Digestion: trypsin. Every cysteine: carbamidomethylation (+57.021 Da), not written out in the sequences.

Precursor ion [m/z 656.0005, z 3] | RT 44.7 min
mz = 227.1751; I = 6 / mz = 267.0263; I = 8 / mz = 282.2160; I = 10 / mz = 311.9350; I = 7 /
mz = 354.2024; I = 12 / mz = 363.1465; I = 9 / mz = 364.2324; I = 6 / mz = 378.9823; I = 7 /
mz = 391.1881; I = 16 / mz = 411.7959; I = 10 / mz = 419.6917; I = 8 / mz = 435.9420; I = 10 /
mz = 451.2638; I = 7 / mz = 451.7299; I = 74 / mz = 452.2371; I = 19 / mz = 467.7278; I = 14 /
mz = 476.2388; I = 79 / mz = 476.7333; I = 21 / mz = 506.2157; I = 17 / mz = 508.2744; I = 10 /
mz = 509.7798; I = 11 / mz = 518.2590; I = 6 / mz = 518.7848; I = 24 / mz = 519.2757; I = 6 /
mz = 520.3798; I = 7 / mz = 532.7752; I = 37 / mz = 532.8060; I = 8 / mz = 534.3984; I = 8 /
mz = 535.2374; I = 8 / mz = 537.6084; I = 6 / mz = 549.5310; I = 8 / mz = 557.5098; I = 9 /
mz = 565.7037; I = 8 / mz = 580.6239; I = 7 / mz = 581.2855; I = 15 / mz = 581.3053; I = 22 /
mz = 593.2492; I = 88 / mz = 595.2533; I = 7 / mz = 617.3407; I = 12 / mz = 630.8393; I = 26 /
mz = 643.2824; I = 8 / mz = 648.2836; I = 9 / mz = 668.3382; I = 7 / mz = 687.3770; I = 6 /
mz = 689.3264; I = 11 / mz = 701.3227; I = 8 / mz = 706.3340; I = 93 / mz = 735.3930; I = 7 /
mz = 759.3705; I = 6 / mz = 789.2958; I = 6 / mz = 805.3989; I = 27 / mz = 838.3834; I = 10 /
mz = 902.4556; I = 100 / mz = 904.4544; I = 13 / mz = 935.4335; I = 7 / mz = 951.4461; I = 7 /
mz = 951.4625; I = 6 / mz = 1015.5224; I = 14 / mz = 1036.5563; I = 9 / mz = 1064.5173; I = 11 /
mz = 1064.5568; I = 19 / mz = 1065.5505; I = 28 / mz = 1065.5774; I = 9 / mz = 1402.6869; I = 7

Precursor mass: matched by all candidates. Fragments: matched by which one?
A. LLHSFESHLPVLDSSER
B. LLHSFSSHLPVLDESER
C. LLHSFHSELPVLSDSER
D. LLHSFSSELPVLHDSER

The answer is LLHSFHSELPVLSDSER, option C.

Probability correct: 99%
Fragment matches:
227.1751,b2
364.2324,b3
391.1881,y3
451.2638,b4
451.7299,y8(2+)
476.2388,b8(2+)
506.2157,y4
508.2744,y9(2+)
532.7752,b9(2+)
581.3053,b10(2+)
593.2492,y5
630.8393,b11(2+)
687.3770,b12(2+)
706.3340,y6
735.3930,b6
805.3989,y7
902.4556,y8
951.4625,b8
1015.5224,y9
1036.5563,a9
1064.5568,b9